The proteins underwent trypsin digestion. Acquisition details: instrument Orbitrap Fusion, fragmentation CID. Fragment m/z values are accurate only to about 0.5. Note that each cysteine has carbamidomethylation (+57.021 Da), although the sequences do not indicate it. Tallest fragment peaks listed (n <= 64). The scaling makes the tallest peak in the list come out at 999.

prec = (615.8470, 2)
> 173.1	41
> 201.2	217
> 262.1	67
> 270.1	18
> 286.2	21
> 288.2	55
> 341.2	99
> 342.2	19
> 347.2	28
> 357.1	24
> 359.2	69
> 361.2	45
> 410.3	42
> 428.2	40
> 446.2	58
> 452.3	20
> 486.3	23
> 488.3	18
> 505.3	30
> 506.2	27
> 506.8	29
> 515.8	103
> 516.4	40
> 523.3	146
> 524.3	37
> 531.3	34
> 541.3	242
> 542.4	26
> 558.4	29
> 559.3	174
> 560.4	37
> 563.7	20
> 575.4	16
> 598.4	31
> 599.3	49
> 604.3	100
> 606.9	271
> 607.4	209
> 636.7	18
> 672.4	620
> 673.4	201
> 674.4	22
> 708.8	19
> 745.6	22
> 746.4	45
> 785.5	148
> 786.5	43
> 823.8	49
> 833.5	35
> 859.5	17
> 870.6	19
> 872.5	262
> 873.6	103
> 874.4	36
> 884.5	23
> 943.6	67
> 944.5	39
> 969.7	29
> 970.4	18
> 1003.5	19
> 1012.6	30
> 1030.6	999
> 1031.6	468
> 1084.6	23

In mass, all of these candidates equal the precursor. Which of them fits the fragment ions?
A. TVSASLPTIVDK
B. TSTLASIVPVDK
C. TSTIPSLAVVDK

A, that is, TVSASLPTIVDK.

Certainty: confident, 99%
Assigned peaks: 173.1: a2, 201.2: b2, 262.1: y2, 270.1: b3-H2O, 288.2: b3, 341.2: b4-H2O, 359.2: b4, 361.2: y3, 428.2: b5-H2O, 446.2: b5, 515.8: y10++, 531.3: a6, 541.3: b6-H2O, 542.4: b6-H2O iso1, 559.3: b6, 560.4: b6 iso1, 575.4: y5, 606.9: precursor-H2O++, 672.4: y6, 673.4: y6 iso1, 785.5: y7, 786.5: y7 iso1, 870.6: b9, 872.5: y8, 873.6: y8 iso1, 943.6: y9, 944.5: y9 iso1, 969.7: b10, 1012.6: y10-H2O, 1030.6: y10, 1031.6: y10 iso1, 1084.6: b11